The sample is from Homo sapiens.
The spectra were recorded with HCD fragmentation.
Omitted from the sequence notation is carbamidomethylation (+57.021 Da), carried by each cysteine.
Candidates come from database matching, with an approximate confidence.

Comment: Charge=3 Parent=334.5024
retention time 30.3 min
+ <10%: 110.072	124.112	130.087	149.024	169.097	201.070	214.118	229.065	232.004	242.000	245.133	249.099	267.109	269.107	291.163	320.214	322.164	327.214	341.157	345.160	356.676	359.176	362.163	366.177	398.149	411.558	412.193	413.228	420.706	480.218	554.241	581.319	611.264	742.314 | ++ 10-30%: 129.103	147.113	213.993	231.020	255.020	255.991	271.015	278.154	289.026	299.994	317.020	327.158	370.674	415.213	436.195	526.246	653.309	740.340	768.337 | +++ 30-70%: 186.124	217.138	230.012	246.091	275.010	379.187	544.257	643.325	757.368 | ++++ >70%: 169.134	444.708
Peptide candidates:
  LMNVEHMK: 0.99
Mods: none; Mass error: +2.0 ppm; Share of listed intensity explained: 60%; Cleavages seen: 7 of 7; Source protein: PiggyBac transposable element-derived protein 1 (PGBD1, Q96JS3); Protein's organism: Homo sapiens; Neutral mass: 1000.485 Da
Ions assigned:
m/z 110.072: H immonium
m/z 129.103: y1-H2O
m/z 130.087: y1-NH3
m/z 147.113: y1
m/z 186.124: internal-NV-CO
m/z 214.118: internal-NV
m/z 217.138: a2
m/z 245.133: b2
m/z 246.091: internal-MN
m/z 249.099: internal-EH-H2O
m/z 267.109: internal-EH
m/z 269.107: internal-HM
m/z 278.154: y2
m/z 322.164: y5 2+
m/z 345.160: internal-MNV
m/z 359.176: b3
m/z 366.177: internal-VEH
m/z 370.674: y6-NH3 2+
m/z 379.187: y6 2+
m/z 398.149: internal-EHM
m/z 415.213: y3
m/z 436.195: y7-NH3 2+
m/z 444.708: y7 2+
m/z 480.218: internal-NVEH
m/z 526.246: y4-H2O
m/z 544.257: y4
m/z 643.325: y5
m/z 740.340: y6-NH3
m/z 757.368: y6